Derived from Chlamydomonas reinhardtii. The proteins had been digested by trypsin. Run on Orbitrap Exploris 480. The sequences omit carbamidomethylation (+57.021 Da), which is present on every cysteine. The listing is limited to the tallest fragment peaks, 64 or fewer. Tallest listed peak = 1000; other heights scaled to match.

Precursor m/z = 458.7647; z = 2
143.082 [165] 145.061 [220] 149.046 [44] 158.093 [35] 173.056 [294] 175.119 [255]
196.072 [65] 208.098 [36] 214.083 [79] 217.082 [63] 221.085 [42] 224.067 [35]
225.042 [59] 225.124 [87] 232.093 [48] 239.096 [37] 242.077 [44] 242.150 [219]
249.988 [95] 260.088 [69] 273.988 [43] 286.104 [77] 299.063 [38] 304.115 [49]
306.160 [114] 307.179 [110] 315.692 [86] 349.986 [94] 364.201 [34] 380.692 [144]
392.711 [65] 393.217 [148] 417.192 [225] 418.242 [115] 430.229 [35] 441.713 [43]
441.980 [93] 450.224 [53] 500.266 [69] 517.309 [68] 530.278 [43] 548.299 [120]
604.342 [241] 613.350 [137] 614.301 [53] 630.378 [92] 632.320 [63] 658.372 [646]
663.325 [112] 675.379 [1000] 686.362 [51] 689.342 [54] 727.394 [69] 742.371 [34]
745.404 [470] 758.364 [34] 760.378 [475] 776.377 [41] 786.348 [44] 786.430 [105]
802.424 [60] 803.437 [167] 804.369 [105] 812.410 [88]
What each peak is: 675.379 (y7); 175.119 (y1); 604.342 (y6); 242.150 (b2); 803.437 (y8); 393.217 (y8-H2O^2+); 418.242 (y4); 225.124 (b2-NH3); 517.309 (y5); 158.093 (y1-NH3)
Sequences that fit:
1) IQASVTAAR 0.99
Cleavages seen: 6 of 8
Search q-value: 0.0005
Taxon: Chlamydomonas reinhardtii